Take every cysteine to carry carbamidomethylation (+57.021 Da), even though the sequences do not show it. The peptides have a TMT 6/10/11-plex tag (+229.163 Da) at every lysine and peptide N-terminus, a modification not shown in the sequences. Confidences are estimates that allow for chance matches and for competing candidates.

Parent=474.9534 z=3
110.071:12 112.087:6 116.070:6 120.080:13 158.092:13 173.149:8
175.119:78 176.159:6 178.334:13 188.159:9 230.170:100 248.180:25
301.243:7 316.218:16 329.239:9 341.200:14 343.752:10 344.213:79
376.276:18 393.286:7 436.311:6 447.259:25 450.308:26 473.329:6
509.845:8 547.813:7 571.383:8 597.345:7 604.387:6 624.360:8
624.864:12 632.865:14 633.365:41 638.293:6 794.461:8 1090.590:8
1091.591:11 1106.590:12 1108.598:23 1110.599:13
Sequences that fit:
* VKVNFSDR	0.99
PTMs: only the fixed ones
Formula: C58[13C]8H109N15[15N]2O17
Calculated monoisotopic mass: 1421.8396 Da
Cleavages seen: 5 of 7
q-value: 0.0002
From protein: Fermitin family homolog 2 (FERMT2, Q96AC1)
Observed mass: 1421.838 Da
Matched peaks:
ion	m/z
immonium R-NH3	112.087
immonium F	120.080
y1-NH3	158.092
y1	175.119
tag ion	230.170
a1	301.243
b1	329.239
b2 2+	343.752
b3 2+	393.286
b4 2+	450.308
y7 2+	547.813
b7 2+	624.864
y5	638.293

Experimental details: The sample was sourced from Homo sapiens. Conditions of this sample: material: lower extremity artery. Peptides were produced with trypsin as the protease. Spectra from TripleTOF 5600, fragmentation method HCD.